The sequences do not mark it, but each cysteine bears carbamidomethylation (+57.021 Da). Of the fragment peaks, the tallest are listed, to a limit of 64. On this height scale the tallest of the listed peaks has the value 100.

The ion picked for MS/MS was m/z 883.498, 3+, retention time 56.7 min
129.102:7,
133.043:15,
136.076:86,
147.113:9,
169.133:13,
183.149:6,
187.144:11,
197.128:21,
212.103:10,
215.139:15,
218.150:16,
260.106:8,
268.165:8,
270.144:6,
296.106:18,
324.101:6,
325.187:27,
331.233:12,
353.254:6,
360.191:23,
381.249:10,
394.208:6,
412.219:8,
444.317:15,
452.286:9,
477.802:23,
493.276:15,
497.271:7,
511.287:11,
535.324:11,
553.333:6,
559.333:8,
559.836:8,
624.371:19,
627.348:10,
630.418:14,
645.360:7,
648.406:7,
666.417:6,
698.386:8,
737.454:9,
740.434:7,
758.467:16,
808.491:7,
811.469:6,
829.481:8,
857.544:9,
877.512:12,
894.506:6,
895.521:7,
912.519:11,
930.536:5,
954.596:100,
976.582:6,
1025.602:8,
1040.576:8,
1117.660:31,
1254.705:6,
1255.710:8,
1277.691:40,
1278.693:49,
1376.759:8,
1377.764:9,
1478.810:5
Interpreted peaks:
147.113 y1 +K
218.150 y2 +A
331.233 y3 +I
444.317 y4 +I
630.418 y6 +SV
857.544 y8 +VQ
954.596 y9 +P
477.802 y9^2
1117.660 y10 +Y
559.333 y10^2
1277.691 y11 +C
1376.759 y12 +V
215.139 b2 +IT
645.360 b6
829.481 b8 +LA
930.536 b9 +T
129.102 y1-H2O
197.128 b2-H2O
360.191 b3-H2O
627.348 b6-H2O
740.434 b7-H2O
811.469 b8-H2O
912.519 b9-H2O
1025.602 b10-H2O
1254.705 b13-H2O
187.144 a2
260.106 int(VC)
268.165 int(PLG)
296.106 int(CY-CO)
324.101 int(CY)
325.187 int(PVQ)
381.249 int(PLGL)
412.219 int(PVQS)
452.286 int(PLGLA)
511.287 int(PVQSV)
553.333 int(PLGLAT)
624.371 int(PVQSVI)
133.043 Imm-C(cam)
136.076 Imm-Y
559.836 y10^2 isotope
1255.710 b13-H2O isotope
1278.693 y11 isotope
1377.764 y12 isotope
Candidate: ITYPLGLATLGATVCYPVQSVIIAK (0.99)
Calculated monoisotopic mass: 2647.4659 Da
Matched intensity: 81%
Backbone bonds with an ion: 14 of 24
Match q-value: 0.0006
Organism: Homo sapiens
Observed mass: 2647.472 Da
Residues the ladder does not order: I1-T2, Y3-G6, L7-A8, L10-T13, V18-Q19, S20-V21

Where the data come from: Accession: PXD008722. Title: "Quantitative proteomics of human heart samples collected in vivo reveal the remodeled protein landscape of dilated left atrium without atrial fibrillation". Sample species: Homo sapiens. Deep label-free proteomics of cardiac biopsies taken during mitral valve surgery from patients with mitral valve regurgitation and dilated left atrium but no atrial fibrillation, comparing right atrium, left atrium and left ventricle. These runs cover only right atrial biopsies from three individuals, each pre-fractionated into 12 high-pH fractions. Recorded for this sample: material: right atrium biopsy; clinical group: mitral valve regurgitation; fraction: 7. Digestion of the proteins employed trypsin. Note that the data were acquired on Q Exactive with HCD fragmentation.